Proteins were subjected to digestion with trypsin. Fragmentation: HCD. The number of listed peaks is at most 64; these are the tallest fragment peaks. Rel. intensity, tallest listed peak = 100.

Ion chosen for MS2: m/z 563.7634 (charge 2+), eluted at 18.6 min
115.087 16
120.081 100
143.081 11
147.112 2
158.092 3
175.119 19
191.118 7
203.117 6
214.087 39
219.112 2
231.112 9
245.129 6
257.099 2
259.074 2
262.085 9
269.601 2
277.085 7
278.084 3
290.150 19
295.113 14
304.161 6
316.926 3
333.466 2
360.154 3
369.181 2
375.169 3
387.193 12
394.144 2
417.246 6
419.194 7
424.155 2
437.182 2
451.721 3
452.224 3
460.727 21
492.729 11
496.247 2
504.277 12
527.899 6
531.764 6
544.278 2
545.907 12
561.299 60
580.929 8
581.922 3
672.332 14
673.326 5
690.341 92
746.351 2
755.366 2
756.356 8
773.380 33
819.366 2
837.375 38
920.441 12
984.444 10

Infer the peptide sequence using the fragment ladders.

The precursor is at m/z 563.7634, its charge is 2+, and its neutral mass is 1125.512 Da.

y-ion ladder, read starting at the C-terminus, from H2O plus a proton (19.018):
y1 175.119: +156.101 = R
y2 304.161: +129.042 = E
y3 417.246: +113.085 = L/I
y4 504.277: +87.031 = S
y5 561.299: +57.022 = G
y6 690.341: +129.042 = E
y7 837.375: +147.034 = M(+15.99)
y8 984.444: +147.069 = F
Step from the final y ion to the whole peptide (MH+): 142.08 = perhaps A + A

b-ion ladder, read starting at the N-terminus, from a single proton (1.007):
b2 143.081: +142.074 = perhaps A + A
b3 290.150: +147.069 = F
b4 437.182: +147.032 = M(+15.99)

The steps fix {142.074}FM[+15.9949]EGSLER, where a mass stands for residues that they leave open. Leu and Ile weigh the same, so both are written L.

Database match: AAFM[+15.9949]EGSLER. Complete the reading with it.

142.074 = AA (calculated 142.074)
The whole peptide comes to 1125.512 Da, against 1125.512 measured.

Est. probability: 0.99
Fragment matches: 175.119 y1+, 304.161 y2+, 417.246 y3+, 504.277 y4+, 561.299 y5+, 690.341 y6+, 837.375 y7+, 419.194 y7++, 984.444 y8+, 492.729 y8++, 143.081 b2+, 290.150 b3+, 437.182 b4+, 158.092 y1-NH3+, 544.278 y5-NH3+, 672.332 y6-H2O+, 773.380 y7-CH4SO+, 819.366 y7-H2O+, 387.193 y7-CH4SO++, 920.441 y8-CH4SO+, 460.727 y8-CH4SO++, 115.087 a2+, 531.764 precursor-CH4SO++, 191.118 int. AF-CO, 219.112 int. AF, 259.074 int. M[+15.9949]E-H2O, 277.085 int. M[+15.9949]E, 295.113 int. FM[+15.9949], 424.155 int. FM[+15.9949]E, 120.081 imm F